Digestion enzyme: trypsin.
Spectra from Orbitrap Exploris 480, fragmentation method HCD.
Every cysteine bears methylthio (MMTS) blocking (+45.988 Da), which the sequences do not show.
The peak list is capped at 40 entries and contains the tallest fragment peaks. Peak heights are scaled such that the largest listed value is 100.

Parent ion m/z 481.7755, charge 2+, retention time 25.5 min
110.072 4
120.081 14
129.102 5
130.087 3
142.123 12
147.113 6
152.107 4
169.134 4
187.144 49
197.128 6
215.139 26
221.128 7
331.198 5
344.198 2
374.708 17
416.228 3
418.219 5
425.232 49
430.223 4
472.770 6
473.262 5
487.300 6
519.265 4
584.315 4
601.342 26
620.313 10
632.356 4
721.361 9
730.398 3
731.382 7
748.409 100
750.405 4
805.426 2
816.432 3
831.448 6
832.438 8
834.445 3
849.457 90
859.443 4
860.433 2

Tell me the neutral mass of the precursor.
It comes to 961.536 Da, via (m/z − 1.00728) × 2.

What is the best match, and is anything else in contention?
ITFNRPSK
How sure: 0.99

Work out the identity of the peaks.
120.081 [immonium F], 129.102 [y1-H2O], 130.087 [y1-NH3], 147.113 [y1], 187.144 [a2], 197.128 [b2-H2O], 215.139 [b2], 331.198 [y3], 344.198 [b3-H2O], 374.708 [y6²⁺], 416.228 [y7-H2O²⁺], 418.219 [FNR internal], 425.232 [y7²⁺], 472.770 [prec-H2O²⁺], 473.262 [prec-NH3²⁺], 487.300 [y4], 519.265 [TFNR internal], 584.315 [y5-NH3], 601.342 [y5], 632.356 [b5], 730.398 [y6-H2O], 731.382 [y6-NH3], 748.409 [y6], 816.432 [b7], 831.448 [y7-H2O], 832.438 [y7-NH3], 849.457 [y7]

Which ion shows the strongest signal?
Assignment for m/z 748.409: y6, i.e. the last 6 residues (FNRPSK), charge 1+.